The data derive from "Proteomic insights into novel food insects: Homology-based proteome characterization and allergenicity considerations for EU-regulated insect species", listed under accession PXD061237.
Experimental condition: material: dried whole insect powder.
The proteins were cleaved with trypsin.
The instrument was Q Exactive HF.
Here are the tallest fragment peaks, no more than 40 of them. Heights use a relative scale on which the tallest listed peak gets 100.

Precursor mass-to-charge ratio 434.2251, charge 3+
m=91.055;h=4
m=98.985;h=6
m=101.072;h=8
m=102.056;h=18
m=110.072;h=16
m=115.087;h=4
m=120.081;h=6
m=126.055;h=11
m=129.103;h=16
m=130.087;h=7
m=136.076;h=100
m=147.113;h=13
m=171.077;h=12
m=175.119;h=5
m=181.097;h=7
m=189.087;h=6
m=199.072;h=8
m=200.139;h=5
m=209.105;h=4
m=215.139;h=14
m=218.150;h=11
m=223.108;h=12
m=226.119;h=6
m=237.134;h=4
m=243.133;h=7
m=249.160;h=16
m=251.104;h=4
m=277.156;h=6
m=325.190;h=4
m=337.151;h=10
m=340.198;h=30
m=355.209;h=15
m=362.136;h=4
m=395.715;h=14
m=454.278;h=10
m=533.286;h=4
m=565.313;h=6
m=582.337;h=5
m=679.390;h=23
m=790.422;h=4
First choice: ESYLEPQVHAK
Confidence: secure
Modified residues: none | Elemental formula: C58H89N15O19 | Matched intensity: 86% | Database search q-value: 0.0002 | Precursor neutral mass: 1299.653 Da | Order not fixed by the main ion series: E1-E5
Marked peaks:
- 136.076: immonium Y
- 340.198: y6++
- 679.390: y6
- 102.056: a1
- 129.103: y1-H2O
- 249.160: int(YL-CO)
- 110.072: immonium H
- 355.209: y3
- 395.715: y7-H2O++
- 215.139: int(LE-CO)
- 147.113: y1
- 223.108: int(SY-CO)
- 218.150: y2
- 454.278: y4
- 101.072: immonium Q
- 199.072: b2-H2O
- 243.133: int(LE)
- 130.087: y1-NH3
- 277.156: int(YL)
- 226.119: int(PQ)
- 189.087: a2
- 565.313: y5-NH3
- 582.337: y5
- 200.139: y2-H2O
- 237.134: int(VH)
- 325.190: int(PQV)
- 209.105: int(HA)
- 362.136: b3-H2O
- 790.422: y7-H2O
- 251.104: int(SY)
- 533.286: int(PQVHA)